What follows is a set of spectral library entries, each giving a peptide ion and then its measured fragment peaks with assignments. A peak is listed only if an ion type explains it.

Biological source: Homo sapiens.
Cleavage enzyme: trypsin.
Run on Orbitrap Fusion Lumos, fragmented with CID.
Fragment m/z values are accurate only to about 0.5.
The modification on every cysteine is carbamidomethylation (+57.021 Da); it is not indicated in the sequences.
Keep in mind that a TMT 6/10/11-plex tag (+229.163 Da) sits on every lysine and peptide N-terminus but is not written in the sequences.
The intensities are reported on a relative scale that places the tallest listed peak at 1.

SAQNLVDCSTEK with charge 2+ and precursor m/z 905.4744
Mz 317.3 Int 0.06 [b1]; Mz 376.3 Int 0.20 [y1]; Mz 388.2 Int 0.09 [b2]; Mz 505.4 Int 0.07 [y2]; Mz 516.3 Int 0.14 [b3]; Mz 602.3 Int 0.04 [a4]; Mz 606.4 Int 0.08 [y3]; Mz 630.3 Int 0.26 [b4];
Mz 631.3 Int 0.05 [b4 13C]; Mz 693.5 Int 0.11 [y4]; Mz 715.4 Int 0.11 [a5]; Mz 743.5 Int 0.39 [b5]; Mz 814.5 Int 0.04 [a6]; Mz 842.5 Int 0.35 [b6]; Mz 843.6 Int 0.05 [b6 13C]; Mz 853.5 Int 1.00 [y5];
Mz 896.8 Int 0.47 [prec-H2O^2+]; Mz 940.5 Int 0.07 [b7-NH3]; Mz 957.7 Int 0.87 [b7]; Mz 968.5 Int 0.54 [y6]; Mz 1067.6 Int 0.28 [y7]; Mz 1068.5 Int 0.04 [y7 13C]; Mz 1117.6 Int 0.06 [b8]; Mz 1180.7 Int 0.19 [y8];
Mz 1204.6 Int 0.04 [b9]; Mz 1294.7 Int 0.18 [y9]; Mz 1295.6 Int 0.03 [y9 13C]; Mz 1305.6 Int 0.04 [b10]; Mz 1422.8 Int 0.06 [y10]; Mz 1434.7 Int 0.18 [b11]; Mz 1435.6 Int 0.04 [b11 13C]; Mz 1493.8 Int 0.09 [y11]
Estimated probability: 99%

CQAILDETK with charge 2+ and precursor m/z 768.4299
Mz 362.2 Int 0.09 [a1]; Mz 376.3 Int 0.17 [y1]; Mz 390.2 Int 0.19 [b1]; Mz 477.4 Int 0.36 [y2]; Mz 490.2 Int 0.06 [a2]; Mz 518.2 Int 0.26 [b2]; Mz 561.2 Int 0.11 [a3]; Mz 588.3 Int 0.13 [y3-H2O];
Mz 589.3 Int 0.50 [b3]; Mz 606.3 Int 1.00 [y3]; Mz 607.4 Int 0.07 [y3 13C]; Mz 702.3 Int 0.50 [b4]; Mz 721.4 Int 0.40 [y4]; Mz 759.7 Int 0.43 [prec-H2O^2+]; Mz 815.5 Int 0.28 [b5]; Mz 834.4 Int 0.50 [y5];
Mz 835.5 Int 0.08 [y5 13C]; Mz 947.7 Int 0.31 [y6]; Mz 1018.7 Int 0.24 [y7]; Mz 1019.8 Int 0.04 [y7 13C]; Mz 1059.6 Int 0.26 [b7]; Mz 1129.7 Int 0.11 [y8-NH3]; Mz 1146.8 Int 0.17 [y8]; Mz 1160.6 Int 0.11 [b8]
Estimated probability: 99%